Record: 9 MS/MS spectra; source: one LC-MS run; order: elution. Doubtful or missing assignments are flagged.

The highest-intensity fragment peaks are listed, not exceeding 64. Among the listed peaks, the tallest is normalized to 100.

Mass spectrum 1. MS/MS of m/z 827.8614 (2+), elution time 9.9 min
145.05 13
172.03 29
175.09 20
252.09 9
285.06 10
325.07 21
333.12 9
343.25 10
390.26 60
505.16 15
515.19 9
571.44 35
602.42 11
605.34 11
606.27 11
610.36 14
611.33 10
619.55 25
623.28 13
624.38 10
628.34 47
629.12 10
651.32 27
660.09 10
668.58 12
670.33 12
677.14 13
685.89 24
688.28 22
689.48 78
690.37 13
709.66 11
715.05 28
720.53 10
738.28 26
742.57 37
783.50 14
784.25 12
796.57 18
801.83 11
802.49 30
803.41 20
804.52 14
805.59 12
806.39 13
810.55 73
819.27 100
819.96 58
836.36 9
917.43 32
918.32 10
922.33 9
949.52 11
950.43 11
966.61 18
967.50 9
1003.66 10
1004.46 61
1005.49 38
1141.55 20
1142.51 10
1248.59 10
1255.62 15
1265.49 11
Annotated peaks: 175.09 y1; 390.26 y3; 505.16 y4; 689.48 y6; 803.41 y7; 917.43 y8; 1004.46 y9; 1141.55 y10; 571.44 y10^2+; 1255.62 y11; 628.34 y11^2+; 685.89 y12^2+; 742.57 y13^2+; 172.03 b2; 285.06 b3; 651.32 b6; 738.28 b7; 1265.49 b12; 1248.59 b12-NH3; 623.28 a6; 819.27 prec-H2O^2+; 690.37 y6 iso1; 918.32 y8 iso1; 1005.49 y9 iso1; 1142.51 y10 iso1
Proposed sequence: GNLDNHSNNPSN[Deamidated]TNR
Probability correct: 75%
Alternative assignments: GNLDNHSN[Deamidated]NPSNTNR 10%; GNLDNHSNN[Deamidated]PSNTNR 10%
These differ only in where the modification sits.

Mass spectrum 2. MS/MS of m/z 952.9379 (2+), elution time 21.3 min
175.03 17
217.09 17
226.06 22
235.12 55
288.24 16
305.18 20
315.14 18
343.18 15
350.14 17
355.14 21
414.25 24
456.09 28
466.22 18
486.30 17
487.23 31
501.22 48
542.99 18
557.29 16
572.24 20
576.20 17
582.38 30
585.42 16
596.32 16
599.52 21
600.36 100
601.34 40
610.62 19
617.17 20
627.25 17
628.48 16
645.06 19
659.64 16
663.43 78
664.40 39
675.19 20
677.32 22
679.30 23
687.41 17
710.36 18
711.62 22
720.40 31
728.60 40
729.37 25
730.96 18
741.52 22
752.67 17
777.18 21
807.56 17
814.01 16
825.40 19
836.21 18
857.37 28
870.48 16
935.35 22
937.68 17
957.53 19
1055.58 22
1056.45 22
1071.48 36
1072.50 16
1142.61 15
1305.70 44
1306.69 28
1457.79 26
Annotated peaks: 235.12 y2; 350.14 y3; 1305.70 y12; 315.14 b3; 487.23 b5; 600.36 b6; 825.40 b8; 1055.58 b10; 1142.61 b11; 217.09 y2-H2O; 675.19 y6-NH3; 355.14 b4-NH3; 582.38 b6-H2O; 679.30 b7-H2O; 601.34 b6 iso1; 1306.69 y12 iso1
Proposed sequence: VSKGDLPQETSANEVDSQ[Deamidated]
Probability correct: 75%
Alternative assignments: something unlisted 25%

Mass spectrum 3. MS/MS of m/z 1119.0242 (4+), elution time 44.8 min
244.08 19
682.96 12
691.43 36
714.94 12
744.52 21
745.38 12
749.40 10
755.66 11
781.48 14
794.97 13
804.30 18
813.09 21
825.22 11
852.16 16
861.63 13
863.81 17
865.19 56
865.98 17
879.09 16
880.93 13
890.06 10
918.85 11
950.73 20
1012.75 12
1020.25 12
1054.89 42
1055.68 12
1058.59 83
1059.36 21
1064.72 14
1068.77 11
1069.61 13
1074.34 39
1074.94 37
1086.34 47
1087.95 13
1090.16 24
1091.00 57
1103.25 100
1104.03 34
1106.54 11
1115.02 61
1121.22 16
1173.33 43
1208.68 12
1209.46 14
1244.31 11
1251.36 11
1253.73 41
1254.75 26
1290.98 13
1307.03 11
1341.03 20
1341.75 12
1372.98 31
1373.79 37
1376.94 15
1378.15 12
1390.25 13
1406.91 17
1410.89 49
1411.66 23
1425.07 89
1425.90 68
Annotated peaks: 744.52 y7; 1069.61 y10; 1253.73 y12; 865.19 y16^2+; 1173.33 y21^2+; 1208.68 y22^2+; 1341.03 y24^2+; 1425.07 y26^2+; 1054.89 y29^3+; 244.08 b2; 813.09 b14^2+; 861.63 b15^2+; 1064.72 b19^2+; 1251.36 b22^2+; 1372.98 b24^2+; 745.38 y7 iso1; 1254.75 y12 iso1
Proposed sequence: DQPNTSM[Oxidation]SRYDANKPATYAPEFQDPSKYPSPLDTSQPVGR at M+1
Probability correct: 85%
Alternative assignments: something unlisted 15%
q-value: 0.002

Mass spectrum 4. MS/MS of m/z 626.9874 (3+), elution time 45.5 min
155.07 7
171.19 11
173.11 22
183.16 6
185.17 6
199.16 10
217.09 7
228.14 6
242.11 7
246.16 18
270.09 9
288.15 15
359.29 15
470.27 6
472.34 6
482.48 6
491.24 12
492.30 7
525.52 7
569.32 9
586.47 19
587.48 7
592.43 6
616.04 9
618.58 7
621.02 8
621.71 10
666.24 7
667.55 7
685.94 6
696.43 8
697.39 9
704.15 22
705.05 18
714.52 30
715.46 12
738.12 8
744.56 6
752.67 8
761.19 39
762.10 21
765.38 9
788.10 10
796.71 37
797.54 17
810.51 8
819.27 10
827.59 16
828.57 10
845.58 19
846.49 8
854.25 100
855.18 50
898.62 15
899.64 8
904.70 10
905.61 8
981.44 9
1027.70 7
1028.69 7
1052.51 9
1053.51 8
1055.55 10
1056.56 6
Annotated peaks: 246.16 y2; 359.29 y3; 472.34 y4; 586.47 y5; 714.52 y6; 827.59 y7; 898.62 y8; 525.52 y9^2+; 618.58 y11^2+; 704.15 y13^2+; 796.71 y15^2+; 854.25 y16^2+; 904.70 y17^2+; 173.11 b2; 288.15 b3; 981.44 b10; 491.24 b10^2+; 1052.51 b11; 697.39 y6-NH3; 810.51 y7-NH3; 155.07 b2-H2O; 270.09 b3-H2O; 569.32 y10^2+ or y5-NH3; 761.19 y14^2+ or b15^2+; 587.48 y5 iso1; 715.46 y6 iso1; 828.57 y7 iso1; 899.64 y8 iso1
Proposed sequence: ATDANGNVSEALQNIIVK with a sodium ion in place of a proton (+21.982 Da); the site is not settled
Probability correct: 90%
Alternative assignments: -

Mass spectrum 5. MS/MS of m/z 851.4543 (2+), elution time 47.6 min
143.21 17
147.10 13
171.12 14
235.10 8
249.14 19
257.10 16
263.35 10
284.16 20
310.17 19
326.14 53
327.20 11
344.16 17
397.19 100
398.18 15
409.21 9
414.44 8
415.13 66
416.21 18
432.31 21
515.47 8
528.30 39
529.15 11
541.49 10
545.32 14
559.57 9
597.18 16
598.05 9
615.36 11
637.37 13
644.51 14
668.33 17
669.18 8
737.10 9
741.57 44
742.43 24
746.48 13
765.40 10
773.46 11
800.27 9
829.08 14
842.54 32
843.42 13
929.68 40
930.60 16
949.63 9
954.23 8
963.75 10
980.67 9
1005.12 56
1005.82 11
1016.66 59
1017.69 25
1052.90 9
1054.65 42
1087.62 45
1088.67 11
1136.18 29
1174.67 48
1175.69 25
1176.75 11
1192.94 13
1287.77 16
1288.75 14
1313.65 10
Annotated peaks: 432.31 y4; 545.32 y5; 741.57 y7; 929.68 y9; 1016.66 y10; 1087.62 y11; 1174.67 y12; 1287.77 y13; 257.10 b2; 344.16 b3; 415.13 b4; 528.30 b5; 615.36 b6; 773.46 b8; 326.14 b3-H2O; 397.19 b4-H2O; 668.33 b7-H2O; 644.51 y6 or y13^2+; 398.18 b4-H2O iso1; 416.21 b4 iso1; 529.15 b5 iso1; 669.18 b7-H2O iso1; 742.43 y7 iso1; 930.60 y9 iso1; 1017.69 y10 iso1; 1088.67 y11 iso1; 1175.69 y12 iso1; 1288.75 y13 iso1
Proposed sequence: [Formyl]-VESALSASSTPVIGTVR
Probability correct: 85%
Alternative assignments: something unlisted 15%
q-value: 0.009

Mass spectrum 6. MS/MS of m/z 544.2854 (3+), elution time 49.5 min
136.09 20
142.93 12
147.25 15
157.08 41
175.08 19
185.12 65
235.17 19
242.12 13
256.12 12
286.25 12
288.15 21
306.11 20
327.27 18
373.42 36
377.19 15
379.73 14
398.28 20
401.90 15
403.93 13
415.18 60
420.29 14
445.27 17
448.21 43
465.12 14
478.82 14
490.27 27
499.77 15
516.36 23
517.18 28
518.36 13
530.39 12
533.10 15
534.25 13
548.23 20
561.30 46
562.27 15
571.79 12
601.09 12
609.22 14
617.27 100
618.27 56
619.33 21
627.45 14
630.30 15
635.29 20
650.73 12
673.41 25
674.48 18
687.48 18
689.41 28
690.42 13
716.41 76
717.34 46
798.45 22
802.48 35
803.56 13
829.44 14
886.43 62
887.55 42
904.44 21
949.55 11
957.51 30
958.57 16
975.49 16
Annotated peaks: none made
Proposed sequence: unassigned

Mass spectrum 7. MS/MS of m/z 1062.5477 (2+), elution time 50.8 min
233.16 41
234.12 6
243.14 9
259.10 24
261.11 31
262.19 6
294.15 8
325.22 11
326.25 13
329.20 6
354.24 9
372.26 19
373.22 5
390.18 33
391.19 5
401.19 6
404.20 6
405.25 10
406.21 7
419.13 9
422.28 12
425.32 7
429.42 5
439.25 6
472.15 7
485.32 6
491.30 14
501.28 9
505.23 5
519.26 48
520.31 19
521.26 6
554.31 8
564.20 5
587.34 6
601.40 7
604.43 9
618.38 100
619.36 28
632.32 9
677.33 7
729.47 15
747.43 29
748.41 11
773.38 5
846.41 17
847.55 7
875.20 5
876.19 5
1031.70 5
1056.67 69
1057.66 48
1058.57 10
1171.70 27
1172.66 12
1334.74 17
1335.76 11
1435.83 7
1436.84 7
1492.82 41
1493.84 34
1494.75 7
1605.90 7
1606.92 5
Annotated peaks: 294.15 y2; 422.28 y3; 618.38 y5; 747.43 y6; 846.41 y7; 1056.67 y9; 1171.70 y10; 1334.74 y11; 1435.83 y12; 1492.82 y13; 1605.90 y14; 261.11 b2; 390.18 b3; 519.26 b4; 632.32 b5; 404.20 y3-H2O; 405.25 y3-NH3; 601.40 y5-NH3; 729.47 y6-H2O; 243.14 b2-H2O; 372.26 b3-H2O; 501.28 b4-H2O; 773.38 b7-NH3; 233.16 a2; 491.30 a4; 604.43 a5; 391.19 b3 iso1; 520.31 b4 iso1; 619.36 y5 iso1; 748.41 y6 iso1; 847.55 y7 iso1; 1057.66 y9 iso1; 1172.66 y10 iso1; 1335.76 y11 iso1; 1436.84 y12 iso1; 1493.84 y13 iso1; 1606.92 y14 iso1
Proposed sequence: FIEEIGTYN[Deamidated]PIVEPVQFK
Probability correct: 95%
Alternative assignments: -
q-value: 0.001

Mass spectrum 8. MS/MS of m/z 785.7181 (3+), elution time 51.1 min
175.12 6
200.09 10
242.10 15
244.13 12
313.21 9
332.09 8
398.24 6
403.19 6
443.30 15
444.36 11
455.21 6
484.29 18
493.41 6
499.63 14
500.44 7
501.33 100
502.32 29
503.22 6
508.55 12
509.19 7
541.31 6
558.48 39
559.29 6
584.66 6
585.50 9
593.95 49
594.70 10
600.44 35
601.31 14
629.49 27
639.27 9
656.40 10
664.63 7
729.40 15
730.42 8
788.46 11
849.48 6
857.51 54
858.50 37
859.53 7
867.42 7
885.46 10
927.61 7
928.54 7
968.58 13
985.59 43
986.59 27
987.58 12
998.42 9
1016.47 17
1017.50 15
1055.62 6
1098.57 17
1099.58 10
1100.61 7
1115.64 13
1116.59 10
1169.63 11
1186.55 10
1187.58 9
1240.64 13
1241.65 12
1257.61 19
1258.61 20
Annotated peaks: 175.12 y1; 501.33 y4; 600.44 y5; 729.40 y6; 857.51 y8; 985.59 y9; 493.41 y9^2+; 1098.57 y10; 1169.63 y11; 585.50 y11^2+; 1240.64 y12; 244.13 b2; 656.40 b5; 885.46 b7; 1016.47 b8; 1115.64 b9; 558.48 b9^2+; 1186.55 b10; 593.95 b10^2+; 1257.61 b11; 629.49 b11^2+; 484.29 y4-NH3; 639.27 b5-NH3; 867.42 b7-H2O; 998.42 b8-H2O; 313.21 a3; 502.32 y4 iso1; 601.31 y5 iso1; 730.42 y6 iso1; 858.50 y8 iso1; 986.59 y9 iso1; 1099.58 y10 iso1; 1116.59 b9 iso1; 1187.58 b10 iso1; 1241.65 y12 iso1
Proposed sequence: QDPEWQTMVAALQAGQ[Deamidated]VPTQR
Probability correct: 60%
Alternative assignments: QDPEWQTMVAALQAGQVPTQ[Deamidated]R 35%
These differ only in where the modification sits.

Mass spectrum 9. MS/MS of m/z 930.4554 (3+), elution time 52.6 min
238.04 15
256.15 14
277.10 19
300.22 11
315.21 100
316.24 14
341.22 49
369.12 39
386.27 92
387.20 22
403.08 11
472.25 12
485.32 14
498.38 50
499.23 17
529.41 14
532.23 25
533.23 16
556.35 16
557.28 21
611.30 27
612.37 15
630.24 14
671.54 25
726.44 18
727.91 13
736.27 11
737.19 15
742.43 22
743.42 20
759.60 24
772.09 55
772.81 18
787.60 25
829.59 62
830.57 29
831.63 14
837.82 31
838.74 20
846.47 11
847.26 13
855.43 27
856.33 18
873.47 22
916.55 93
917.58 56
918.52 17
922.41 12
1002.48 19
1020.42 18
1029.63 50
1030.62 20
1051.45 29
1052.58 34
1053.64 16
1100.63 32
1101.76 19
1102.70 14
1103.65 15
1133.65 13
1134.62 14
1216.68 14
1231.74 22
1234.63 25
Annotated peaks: none made
Proposed sequence: unknown

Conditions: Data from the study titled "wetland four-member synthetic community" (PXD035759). Cell pellets lysed in SDS/DTT buffer at 60 °C, TCA/acetone precipitation, filter-aided sample preparation with Trypsin/LysC digestion; 2D-LC-MS/MS, label-free, on an Orbitrap instrument. Digestion: trypsin. Spectra from LTQ Orbitrap Elite, fragmentation method HCD. The fragment scans are low resolution (about ±0.5 m/z).